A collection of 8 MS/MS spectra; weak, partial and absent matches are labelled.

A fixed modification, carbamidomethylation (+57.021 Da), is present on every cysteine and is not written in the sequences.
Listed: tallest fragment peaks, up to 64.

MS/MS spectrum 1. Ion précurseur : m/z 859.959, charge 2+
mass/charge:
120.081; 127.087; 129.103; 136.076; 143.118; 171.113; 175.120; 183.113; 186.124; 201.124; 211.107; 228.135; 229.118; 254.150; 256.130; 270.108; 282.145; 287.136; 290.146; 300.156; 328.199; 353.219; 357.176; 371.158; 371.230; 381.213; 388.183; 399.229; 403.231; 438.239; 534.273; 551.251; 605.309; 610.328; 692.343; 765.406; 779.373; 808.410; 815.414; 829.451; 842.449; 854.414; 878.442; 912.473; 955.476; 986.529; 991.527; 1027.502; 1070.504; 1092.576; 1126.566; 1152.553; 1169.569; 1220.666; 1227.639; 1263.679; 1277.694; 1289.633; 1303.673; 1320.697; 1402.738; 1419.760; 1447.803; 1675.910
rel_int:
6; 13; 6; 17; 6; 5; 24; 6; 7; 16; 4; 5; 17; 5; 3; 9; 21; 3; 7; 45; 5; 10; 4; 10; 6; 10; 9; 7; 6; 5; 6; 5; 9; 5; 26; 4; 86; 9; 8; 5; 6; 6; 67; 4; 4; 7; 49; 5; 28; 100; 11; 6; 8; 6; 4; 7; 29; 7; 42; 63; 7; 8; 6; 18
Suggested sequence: EVAVGK(carb)TLVSSAMIDR
Conf.: 0.90
PTMs: carbamylation on K6
Formula: C72H127N21O25S
Theoretical neutral mass: 1717.9033 Da
Measured neutral mass: 1717.903 Da
Residues whose order the peaks leave open: E1-V2
Ion assignments:
143.118 → internal VA-CO
171.113 → internal VA
175.120 → y1
201.124 → a2
211.107 → b2-H2O
228.135 → internal AVG
229.118 → b2
282.145 → b3-H2O
290.146 → y2
300.156 → b3
328.199 → internal VGK(carb)
371.230 → a4
381.213 → b4-H2O
399.229 → b4
403.231 → y3
438.239 → b5-H2O
534.273 → y4
605.309 → y5
692.343 → y6
779.373 → y7
878.442 → y8
991.527 → y9
1092.576 → y10
1263.679 → y11
1303.673 → y12-NH3
1320.697 → y12
1402.738 → y13-NH3
1419.760 → y13

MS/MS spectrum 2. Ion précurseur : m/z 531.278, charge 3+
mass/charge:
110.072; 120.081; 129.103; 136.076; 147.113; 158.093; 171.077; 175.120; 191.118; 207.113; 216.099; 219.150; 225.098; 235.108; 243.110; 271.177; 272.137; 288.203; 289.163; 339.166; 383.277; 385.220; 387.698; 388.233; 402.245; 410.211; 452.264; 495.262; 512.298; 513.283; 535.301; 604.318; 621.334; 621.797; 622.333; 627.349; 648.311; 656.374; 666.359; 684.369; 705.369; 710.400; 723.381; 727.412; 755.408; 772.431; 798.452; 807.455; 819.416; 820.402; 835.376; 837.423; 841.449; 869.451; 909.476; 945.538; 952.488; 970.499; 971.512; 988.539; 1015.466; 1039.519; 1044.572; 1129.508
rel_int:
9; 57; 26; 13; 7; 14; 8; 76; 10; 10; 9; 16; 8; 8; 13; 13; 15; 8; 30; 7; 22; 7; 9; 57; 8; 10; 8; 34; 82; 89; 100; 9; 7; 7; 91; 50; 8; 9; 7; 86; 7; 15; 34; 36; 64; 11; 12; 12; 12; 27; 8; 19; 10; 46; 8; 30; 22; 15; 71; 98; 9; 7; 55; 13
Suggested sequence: RLLEN(deam)GANTSFVNR
Conf.: 0.98
PTMs: deamidation on N5
Formula: C67H110N22O23
Theoretical neutral mass: 1590.8114 Da
Measured neutral mass: 1590.812 Da
Residues whose order the peaks leave open: R1-L3, E4-N5
Ion assignments:
120.081 → F immonium
158.093 → y1-NH3
175.120 → y1
207.113 → internal SF-CO
216.099 → internal NT
235.108 → internal SF
243.110 → internal GAN
272.137 → y2-NH3
289.163 → y2
383.277 → b3
388.233 → y3
410.211 → y7-H2O++
535.301 → y4
604.318 → y5-H2O
622.333 → y5
627.349 → b5
656.374 → a6
666.359 → b6-H2O
684.369 → b6
705.369 → y6-H2O
723.381 → y6
727.412 → a7
755.408 → b7
819.416 → y7-H2O
820.402 → y7-NH3
837.423 → y7
869.451 → b8
952.488 → b9-H2O
970.499 → b9
1039.519 → b10-H2O

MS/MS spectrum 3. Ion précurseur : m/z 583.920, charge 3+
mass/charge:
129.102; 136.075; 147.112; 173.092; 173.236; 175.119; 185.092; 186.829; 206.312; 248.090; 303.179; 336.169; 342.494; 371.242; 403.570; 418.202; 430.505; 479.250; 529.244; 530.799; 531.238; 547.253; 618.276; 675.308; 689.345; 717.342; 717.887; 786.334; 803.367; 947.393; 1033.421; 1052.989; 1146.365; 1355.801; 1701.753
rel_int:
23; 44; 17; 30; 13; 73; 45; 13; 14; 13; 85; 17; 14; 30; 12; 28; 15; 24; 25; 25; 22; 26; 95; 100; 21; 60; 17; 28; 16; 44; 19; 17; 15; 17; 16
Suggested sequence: MRGGESVN(deam)DQGAEDQR
Conf.: 0.90
PTMs: deamidation on N8
Formula: C66H108N24O30S
Theoretical neutral mass: 1748.7384 Da
Measured neutral mass: 1748.738 Da
Residues whose order the peaks leave open: M1-G3, G4-E5, N8-D9, G11-A12
Ion assignments:
173.092 → b3++
175.119 → y1
303.179 → y2
418.202 → y3
529.244 → y4-H2O
531.238 → b5
547.253 → y4
618.276 → b6
675.308 → y6
689.345 → a7
717.342 → b7
786.334 → y7-NH3
803.367 → y7
947.393 → b9
1033.421 → y9

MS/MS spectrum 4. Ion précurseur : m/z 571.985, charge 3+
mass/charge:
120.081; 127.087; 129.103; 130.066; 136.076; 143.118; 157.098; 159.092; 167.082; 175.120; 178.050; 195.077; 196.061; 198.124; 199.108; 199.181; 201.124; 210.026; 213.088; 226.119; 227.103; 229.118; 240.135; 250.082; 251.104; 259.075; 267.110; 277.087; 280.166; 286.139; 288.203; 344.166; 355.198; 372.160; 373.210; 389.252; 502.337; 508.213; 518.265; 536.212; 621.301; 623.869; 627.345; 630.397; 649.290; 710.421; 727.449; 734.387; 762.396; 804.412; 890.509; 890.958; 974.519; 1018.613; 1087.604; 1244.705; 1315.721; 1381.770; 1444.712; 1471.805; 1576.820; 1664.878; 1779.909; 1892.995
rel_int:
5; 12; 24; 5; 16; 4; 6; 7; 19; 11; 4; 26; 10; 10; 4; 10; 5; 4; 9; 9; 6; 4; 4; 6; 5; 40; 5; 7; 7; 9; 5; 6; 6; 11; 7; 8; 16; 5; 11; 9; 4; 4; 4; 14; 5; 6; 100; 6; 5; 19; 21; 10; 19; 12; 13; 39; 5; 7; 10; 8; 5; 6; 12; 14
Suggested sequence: K(carb)AGVEVLGISTDKPEK
Conf.: 0.40
Alternative assignments: another sequence or form (0.60)
Measured neutral mass: 1712.933 Da
Ion assignments:
129.103 → y1-H2O
226.119 → b2-NH3
355.198 → y3-H2O
373.210 → y3
627.345 → b6
804.412 → y7
974.519 → y9
1087.604 → y10
1315.721 → y12
1471.805 → y14

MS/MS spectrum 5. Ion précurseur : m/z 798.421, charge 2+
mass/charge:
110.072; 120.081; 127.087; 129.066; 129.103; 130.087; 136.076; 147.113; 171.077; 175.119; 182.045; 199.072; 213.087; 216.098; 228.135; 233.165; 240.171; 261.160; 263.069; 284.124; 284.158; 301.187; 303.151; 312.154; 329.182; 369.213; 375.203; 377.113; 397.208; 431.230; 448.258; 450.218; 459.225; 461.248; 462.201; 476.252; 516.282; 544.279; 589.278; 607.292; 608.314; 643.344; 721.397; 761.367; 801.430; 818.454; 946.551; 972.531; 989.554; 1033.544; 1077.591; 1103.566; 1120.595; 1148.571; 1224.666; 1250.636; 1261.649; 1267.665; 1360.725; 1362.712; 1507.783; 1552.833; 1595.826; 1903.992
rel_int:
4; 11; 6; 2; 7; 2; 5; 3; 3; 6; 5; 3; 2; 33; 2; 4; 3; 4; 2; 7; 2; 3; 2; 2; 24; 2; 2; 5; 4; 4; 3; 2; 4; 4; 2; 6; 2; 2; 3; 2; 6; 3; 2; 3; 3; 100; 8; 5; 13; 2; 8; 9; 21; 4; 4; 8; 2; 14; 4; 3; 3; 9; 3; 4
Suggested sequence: TNLFMK(carb)PIFSQAR
Conf.: 0.90
PTMs: carbamylation on K6
Formula: C72H114N20O19S
Theoretical neutral mass: 1594.8290 Da
Measured neutral mass: 1594.827 Da
Residues whose order the peaks leave open: T1-N2, S10-A12
Ion assignments:
120.081 → F immonium
175.119 → y1
199.072 → b2-NH3
216.098 → b2
228.135 → internal NL
233.165 → internal LF-CO
261.160 → internal LF
301.187 → a3
303.151 → internal MK(carb)
312.154 → b3-NH3
329.182 → b3
375.203 → internal NLF
448.258 → a4
450.218 → internal FMK(carb)
459.225 → b4-NH3
461.248 → y4
476.252 → b4
589.278 → b5-H2O
607.292 → b5
608.314 → y5
721.397 → y6
761.367 → b6-NH3
801.430 → y7-NH3
818.454 → y7
972.531 → y8-NH3
989.554 → y8
1103.566 → y9-NH3
1120.595 → y9
1250.636 → y10-NH3
1267.665 → y10

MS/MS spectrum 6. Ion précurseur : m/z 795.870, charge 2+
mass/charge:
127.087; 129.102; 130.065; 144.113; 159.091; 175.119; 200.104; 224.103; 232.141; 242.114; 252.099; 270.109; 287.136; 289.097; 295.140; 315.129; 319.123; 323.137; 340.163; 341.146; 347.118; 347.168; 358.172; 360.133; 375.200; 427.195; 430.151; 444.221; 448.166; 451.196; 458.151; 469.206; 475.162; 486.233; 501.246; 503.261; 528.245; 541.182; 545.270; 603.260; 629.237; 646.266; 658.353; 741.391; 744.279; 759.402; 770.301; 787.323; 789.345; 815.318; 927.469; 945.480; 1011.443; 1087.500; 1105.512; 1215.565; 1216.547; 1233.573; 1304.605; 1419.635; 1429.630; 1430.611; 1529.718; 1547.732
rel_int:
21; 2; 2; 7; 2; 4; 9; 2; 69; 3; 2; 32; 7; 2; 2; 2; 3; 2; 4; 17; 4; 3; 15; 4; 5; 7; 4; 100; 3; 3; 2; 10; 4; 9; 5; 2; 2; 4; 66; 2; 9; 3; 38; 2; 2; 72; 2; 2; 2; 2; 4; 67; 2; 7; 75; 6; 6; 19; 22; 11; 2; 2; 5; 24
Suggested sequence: K(carb)DAQCWTLTPDGR
Conf.: 0.85
Alternative assignments: (carb)-KDAQCWTLTPDGR (0.05)
Same sequence; the site is what is uncertain.
PTMs: carbamylation on K1
Formula: C66H103N21O23S
Theoretical neutral mass: 1589.7256 Da
Measured neutral mass: 1589.725 Da
Residues whose order the peaks leave open: none
Ion assignments under the best match:
144.113 → a1
159.091 → W immonium
175.119 → y1
200.104 → internal AQ
232.141 → y2
270.109 → b2-NH3
287.136 → b2
289.097 → internal QC
315.129 → internal DAQ
319.123 → internal CW-CO
340.163 → b3-H2O
341.146 → b3-NH3
347.118 → internal CW
347.168 → y3
358.172 → b3
360.133 → internal AQC
427.195 → y4-NH3
444.221 → y4
448.166 → internal CWT
469.206 → b4-NH3
475.162 → internal DAQC
486.233 → b4
528.245 → y5-NH3
545.270 → y5
629.237 → b5-NH3
646.266 → b5
658.353 → y6
741.391 → y7-H2O
759.402 → y7
815.318 → b6-NH3
927.469 → y8-H2O
945.480 → y8
1087.500 → y9-H2O
1105.512 → y9
1215.565 → y10-H2O
1216.547 → y10-NH3
1233.573 → y10
1304.605 → y11
1419.635 → y12

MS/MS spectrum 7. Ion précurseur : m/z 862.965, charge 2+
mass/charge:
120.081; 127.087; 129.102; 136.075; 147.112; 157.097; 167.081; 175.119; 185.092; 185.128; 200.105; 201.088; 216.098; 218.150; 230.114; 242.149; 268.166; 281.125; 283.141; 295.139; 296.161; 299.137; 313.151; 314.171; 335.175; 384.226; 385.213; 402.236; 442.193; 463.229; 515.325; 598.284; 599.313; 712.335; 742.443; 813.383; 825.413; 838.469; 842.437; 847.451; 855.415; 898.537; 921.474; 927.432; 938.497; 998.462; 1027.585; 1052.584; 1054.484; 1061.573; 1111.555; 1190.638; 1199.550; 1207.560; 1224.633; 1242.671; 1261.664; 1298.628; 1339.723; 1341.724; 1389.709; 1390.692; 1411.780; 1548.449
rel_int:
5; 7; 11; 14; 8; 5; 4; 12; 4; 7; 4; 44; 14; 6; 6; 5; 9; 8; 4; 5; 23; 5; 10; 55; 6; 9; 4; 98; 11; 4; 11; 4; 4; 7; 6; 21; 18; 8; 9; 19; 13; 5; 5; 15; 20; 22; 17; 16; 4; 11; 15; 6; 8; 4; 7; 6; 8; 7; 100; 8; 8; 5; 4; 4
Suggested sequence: EALAPSQEGVNIIPSAK via the M+1 peak
Conf.: 0.99
PTMs: none
Formula: C75H126N20O26
Theoretical neutral mass: 1722.9152 Da
Measured neutral mass: 1723.915 Da (M+1 peak)
Residues whose order the peaks leave open: E1-A2, S6-Q7, G9-V10, N11-I12, P14-S15
Ion assignments:
129.102 → y1-H2O
147.112 → y1
157.097 → internal GV
167.081 → internal PS-H2O
185.092 → internal PS
185.128 → internal AL
201.088 → b2
216.098 → internal SQ
218.150 → y2
295.139 → internal PSQ-H2O
296.161 → b3-H2O
313.151 → internal PSQ
314.171 → b3
384.226 → y4-H2O
385.213 → b4
402.236 → y4
442.193 → internal PSQE
515.325 → y5
598.284 → internal PSQEGV
742.443 → y7
898.537 → y9
1027.585 → y10
1242.671 → y12
1339.723 → y13

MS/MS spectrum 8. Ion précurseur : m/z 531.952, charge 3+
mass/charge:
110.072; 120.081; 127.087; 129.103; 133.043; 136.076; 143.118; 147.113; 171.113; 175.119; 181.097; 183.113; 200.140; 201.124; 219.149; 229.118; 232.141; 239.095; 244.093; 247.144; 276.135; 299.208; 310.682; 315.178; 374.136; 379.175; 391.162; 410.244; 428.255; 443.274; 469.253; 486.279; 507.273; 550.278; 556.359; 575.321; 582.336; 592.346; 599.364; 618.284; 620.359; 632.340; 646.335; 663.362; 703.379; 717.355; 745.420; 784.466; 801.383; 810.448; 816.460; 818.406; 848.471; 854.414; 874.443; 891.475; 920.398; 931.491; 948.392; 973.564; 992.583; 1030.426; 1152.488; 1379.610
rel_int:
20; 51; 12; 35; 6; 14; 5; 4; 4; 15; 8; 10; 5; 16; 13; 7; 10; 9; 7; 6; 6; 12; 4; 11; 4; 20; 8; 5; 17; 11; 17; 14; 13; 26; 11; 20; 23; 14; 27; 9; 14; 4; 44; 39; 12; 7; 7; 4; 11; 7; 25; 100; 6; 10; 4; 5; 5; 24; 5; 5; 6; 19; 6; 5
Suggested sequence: KAVEFQDILK(carb)M(ox)GR
Conf.: 0.90
PTMs: carbamylation on K10 and oxidation on M11
Formula: C69H116N20O21S
Theoretical neutral mass: 1592.8345 Da
Measured neutral mass: 1592.834 Da
Residues whose order the peaks leave open: K1-A2
Ion assignments:
120.081 → F immonium
143.118 → internal AV-CO
171.113 → internal AV
175.119 → y1
183.113 → b2-NH3
200.140 → b2
201.124 → internal VE-CO
229.118 → internal VE
232.141 → y2
244.093 → internal QD
276.135 → internal FQ
299.208 → b3
315.178 → y3-CH4SO
379.175 → y3
391.162 → internal FQD
410.244 → b4-H2O
428.255 → b4
486.279 → y4-CH4SO
550.278 → y4
575.321 → b5
599.364 → y5-CH4SO
646.335 → y5-NH3
663.362 → y5
703.379 → b6
801.383 → b7-NH3
818.406 → b7
874.443 → y7-NH3
891.475 → y7
931.491 → b8

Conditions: The specimen is from Enterobacter cloacae. Cleaved with trypsin. Mass spectrometer used: Q Exactive Plus. Processing: isotope clusters collapsed and converted to charge 1; other peaks left as measured.